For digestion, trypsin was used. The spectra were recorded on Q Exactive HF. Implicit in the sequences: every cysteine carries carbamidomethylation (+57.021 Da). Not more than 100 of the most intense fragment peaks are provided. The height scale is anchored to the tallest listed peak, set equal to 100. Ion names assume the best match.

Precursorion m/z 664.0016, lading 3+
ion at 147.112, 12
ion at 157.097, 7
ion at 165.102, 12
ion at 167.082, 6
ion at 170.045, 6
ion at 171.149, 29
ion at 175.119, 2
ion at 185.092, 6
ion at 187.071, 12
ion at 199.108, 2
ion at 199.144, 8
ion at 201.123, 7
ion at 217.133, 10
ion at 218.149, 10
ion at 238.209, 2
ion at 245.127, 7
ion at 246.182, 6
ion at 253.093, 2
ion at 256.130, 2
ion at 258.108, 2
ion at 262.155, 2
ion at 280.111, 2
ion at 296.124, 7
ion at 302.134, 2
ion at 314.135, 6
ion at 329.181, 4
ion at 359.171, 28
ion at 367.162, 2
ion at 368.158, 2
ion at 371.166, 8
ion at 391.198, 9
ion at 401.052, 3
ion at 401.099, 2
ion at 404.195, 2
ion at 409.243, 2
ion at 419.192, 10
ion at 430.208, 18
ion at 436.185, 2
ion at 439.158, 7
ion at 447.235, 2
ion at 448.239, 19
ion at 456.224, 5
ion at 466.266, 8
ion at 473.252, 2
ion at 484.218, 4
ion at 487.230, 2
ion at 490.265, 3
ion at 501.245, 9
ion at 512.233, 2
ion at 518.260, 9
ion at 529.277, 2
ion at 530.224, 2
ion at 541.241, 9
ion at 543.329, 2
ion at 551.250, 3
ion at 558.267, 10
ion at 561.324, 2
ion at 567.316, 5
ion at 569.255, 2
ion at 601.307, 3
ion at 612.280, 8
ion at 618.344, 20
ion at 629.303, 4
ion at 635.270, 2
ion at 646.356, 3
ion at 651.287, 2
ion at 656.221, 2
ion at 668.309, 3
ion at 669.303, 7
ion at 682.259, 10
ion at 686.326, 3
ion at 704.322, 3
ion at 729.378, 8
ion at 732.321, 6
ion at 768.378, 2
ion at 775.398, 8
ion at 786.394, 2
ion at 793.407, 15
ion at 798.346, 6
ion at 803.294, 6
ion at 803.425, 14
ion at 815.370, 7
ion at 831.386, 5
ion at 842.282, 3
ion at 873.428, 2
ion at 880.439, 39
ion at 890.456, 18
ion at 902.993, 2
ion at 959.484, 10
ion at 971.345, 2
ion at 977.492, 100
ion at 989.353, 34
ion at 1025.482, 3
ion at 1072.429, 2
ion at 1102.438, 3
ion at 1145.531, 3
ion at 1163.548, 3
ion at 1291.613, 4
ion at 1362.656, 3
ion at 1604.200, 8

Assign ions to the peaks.
147.112	y1 +K
246.182	y2 +V
409.243	y3 +Y
466.266	y4 +G
567.316	y5 +T
793.407	y7 +EP
880.439	y8 +S
977.492	y9 +P
1163.548	y11 +GE
1291.613	y13 +GA
1362.656	y14 +A
199.144	b2 +VV
646.356	y6-H2O
775.398	y7-H2O
959.484	y9-H2O
171.149	a2
256.130	int. PTG
258.108	int. AGE
296.124	int. EPS-H2O
314.135	int. EPS
359.171	int. PFN
404.195	int. FNAA
419.192	int. PTGY
430.208	int. PFNA
501.245	int. PFNAA
512.233	int. PSEPT
518.260	int. PTGYV
558.267	int. PFNAAG
569.255	int. PSEPTG

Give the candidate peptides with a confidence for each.
1. VVPFNAAGAGEPSEPTGYVK - 99%
Probable co-eluting peptide: FCGWHDADLSGQGITEAK (3+, m/z 664.63): y2 218.149, y4 448.239, y5 561.324, y6 618.344, b6 803.294, y8 803.425, y9 890.456, b8 989.353, b9 1102.438